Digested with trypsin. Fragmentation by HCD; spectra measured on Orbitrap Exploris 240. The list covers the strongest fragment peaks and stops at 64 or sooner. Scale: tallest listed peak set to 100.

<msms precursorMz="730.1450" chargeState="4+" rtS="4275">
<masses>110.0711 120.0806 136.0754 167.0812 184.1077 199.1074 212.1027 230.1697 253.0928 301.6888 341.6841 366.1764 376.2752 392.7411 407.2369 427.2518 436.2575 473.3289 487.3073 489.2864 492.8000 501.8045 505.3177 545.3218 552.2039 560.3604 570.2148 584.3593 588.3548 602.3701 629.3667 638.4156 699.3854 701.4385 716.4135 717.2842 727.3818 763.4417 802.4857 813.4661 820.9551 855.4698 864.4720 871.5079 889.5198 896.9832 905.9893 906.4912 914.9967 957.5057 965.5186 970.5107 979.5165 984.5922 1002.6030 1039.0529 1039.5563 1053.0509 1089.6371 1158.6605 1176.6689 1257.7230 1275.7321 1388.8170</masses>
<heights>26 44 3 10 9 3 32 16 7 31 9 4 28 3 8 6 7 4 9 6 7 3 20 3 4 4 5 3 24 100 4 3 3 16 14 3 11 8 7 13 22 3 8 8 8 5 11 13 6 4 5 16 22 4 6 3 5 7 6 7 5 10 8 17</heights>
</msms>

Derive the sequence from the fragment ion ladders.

The neutral mass calculated from the precursor m/z 730.1450 and charge 4+ is 2916.551 Da.

The y series is read from the C-terminus and starts from water plus a proton (19.018):
y1 376.2752: +357.2574 = K(+229.16)
y2 505.3177: +129.0425 = E
y3 602.3701: +97.0524 = P
y4 716.4135: +114.0434 = N
y5 813.4661: +97.0526 = P
Interval from the last y ion to the full peptide (MH+): 2104.09 = an unassigned stretch

b ladder as read from the N-terminus, with a proton (1.007) as the base:
b 489.2864: +488.2791 = maybe C(+57.02) + V, or M + Q, after taking off the terminal +229.16; order not shown
b 588.3548: +99.0684 = V
b 701.4385: +113.0837 = L/I
b 802.4857: +101.0472 = T
b 889.5198: +87.0341 = S
b 1002.6030: +113.0832 = L/I
b 1089.6371: +87.0341 = S
b 1176.6689: +87.0318 = S
b 1275.7321: +99.0632 = V
b 1388.8170: +113.0849 = L/I

From b 1388.8170, y 813.4661 and the neutral mass: 716.28 = an unassigned stretch

Reading, N- to C-terminus: (488.2791 Da)VLTSLSSVL(716.28 Da)PNPEK[+229.1629] (unresolved stretches are given as masses). Mass does not tell L from I, so L stands for either.

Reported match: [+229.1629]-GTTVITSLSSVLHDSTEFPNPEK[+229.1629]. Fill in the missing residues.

Gap 488.2791 -> [+229.1629]-GTT (488.280)
Gap 716.28 -> HDSTEF (716.277)
Calculated mass 2916.549 Da; observed 2916.551 Da.

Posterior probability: 99%
Fragment ions: 110.07 (immonium H), 120.08 (immonium F), 184.11 (internal PN-CO), 212.10 (internal PN), 230.17 (tag ion), 253.09 (internal HD), 301.69 (y3++), 366.18 (internal LHD), 376.28 (y1), 407.24 (y5++), 487.31 (y2-H2O), 489.29 (b3), 505.32 (y2), 560.36 (a4), 584.36 (y3-H2O), 588.35 (b4), 602.37 (y3), 699.39 (y4-NH3), 701.44 (b5), 716.41 (y4), 763.44 (b13++), 802.49 (b6), 813.47 (y5), 820.96 (b14++), 855.47 (b15-H2O++), 864.47 (b15++), 871.51 (b7-H2O), 889.52 (b7), 905.99 (b16-H2O++), 906.49 (b16-H2O++ isotope), 915.00 (b16++), 970.51 (b17-H2O++), 979.52 (b17++), 984.59 (b8-H2O), 1002.60 (b8), 1053.05 (b18++), 1089.64 (b9), 1158.66 (b10-H2O), 1176.67 (b10), 1257.72 (b11-H2O), 1275.73 (b11), 1388.82 (b12)